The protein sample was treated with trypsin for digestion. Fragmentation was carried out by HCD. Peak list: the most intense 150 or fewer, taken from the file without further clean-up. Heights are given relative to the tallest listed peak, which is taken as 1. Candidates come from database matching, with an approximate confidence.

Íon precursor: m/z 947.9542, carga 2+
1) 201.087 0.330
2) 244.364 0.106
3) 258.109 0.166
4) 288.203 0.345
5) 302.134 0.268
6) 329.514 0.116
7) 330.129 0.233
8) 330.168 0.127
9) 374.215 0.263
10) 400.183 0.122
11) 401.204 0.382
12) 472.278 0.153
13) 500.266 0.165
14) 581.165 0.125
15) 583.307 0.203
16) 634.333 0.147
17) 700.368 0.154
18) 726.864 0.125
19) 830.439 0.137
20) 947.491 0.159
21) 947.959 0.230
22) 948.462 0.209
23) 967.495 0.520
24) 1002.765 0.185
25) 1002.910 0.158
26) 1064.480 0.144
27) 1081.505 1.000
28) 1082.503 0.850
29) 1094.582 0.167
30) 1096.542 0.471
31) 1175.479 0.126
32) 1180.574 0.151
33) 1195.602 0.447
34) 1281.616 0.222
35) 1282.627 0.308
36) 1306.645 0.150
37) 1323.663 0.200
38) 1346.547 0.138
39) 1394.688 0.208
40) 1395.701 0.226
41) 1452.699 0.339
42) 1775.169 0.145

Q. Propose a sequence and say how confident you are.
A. AEELEQVEHEVNAEIR (fairly confident, 90%)

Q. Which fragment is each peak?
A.
288.20	y2
830.44	y7
967.50	y8
1096.54	y9
1195.60	y10
1323.66	y11
1452.70	y12
726.86	y12 2+
201.09	b2
330.13	b3
1306.65	y11-NH3
302.13	a3
947.96	precursor 2+
948.46	precursor 2+ iso1